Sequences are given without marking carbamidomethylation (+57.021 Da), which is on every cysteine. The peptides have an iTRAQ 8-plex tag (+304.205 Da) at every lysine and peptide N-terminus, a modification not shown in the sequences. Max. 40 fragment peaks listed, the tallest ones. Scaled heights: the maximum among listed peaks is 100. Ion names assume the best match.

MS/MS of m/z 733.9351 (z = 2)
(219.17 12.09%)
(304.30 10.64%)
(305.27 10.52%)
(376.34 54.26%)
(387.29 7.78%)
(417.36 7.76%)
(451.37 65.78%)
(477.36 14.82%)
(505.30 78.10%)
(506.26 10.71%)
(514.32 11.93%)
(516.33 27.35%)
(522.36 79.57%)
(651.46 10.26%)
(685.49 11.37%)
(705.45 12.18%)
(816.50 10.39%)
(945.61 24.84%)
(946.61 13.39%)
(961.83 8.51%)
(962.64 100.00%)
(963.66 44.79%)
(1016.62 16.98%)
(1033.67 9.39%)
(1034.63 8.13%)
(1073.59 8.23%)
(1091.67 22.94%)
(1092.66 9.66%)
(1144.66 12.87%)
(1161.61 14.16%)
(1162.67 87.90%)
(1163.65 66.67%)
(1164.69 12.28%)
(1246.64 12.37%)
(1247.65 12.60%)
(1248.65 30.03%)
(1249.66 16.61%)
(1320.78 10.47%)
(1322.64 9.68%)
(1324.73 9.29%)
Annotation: 962.64 (y6) | 522.36 (y2) | 505.30 (b2) | 451.37 (y1) | 376.34 (b1) | 963.66 (y6 iso1) | 945.61 (b6) | 1091.67 (y7) | 1016.62 (b7) | 477.36 (a2) | 946.61 (b6 iso1) | 685.49 (b4-H2O) | 506.26 (b2 iso1) | 816.50 (b5) | 651.46 (y3) | 1092.66 (y7 iso1) | 1073.59 (y7-H2O)
Candidate: AEPTLEAK - 0.99
PTMs: only the fixed ones
Formula: C51[13C]14H111N15[15N]2O20
Share of listed intensity explained: 58%
Bonds covered: 5 of 7
Residues whose order the peaks leave open: P3-L5

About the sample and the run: The sample is from Rattus rattus. Sample details: material: INS-1E insulinoma cells; strain: INS-1E. Protease: trypsin. Precursors were fragmented using CID; instrument: LTQ Orbitrap Velos. MS2 resolution: low (0.5 m/z tolerance).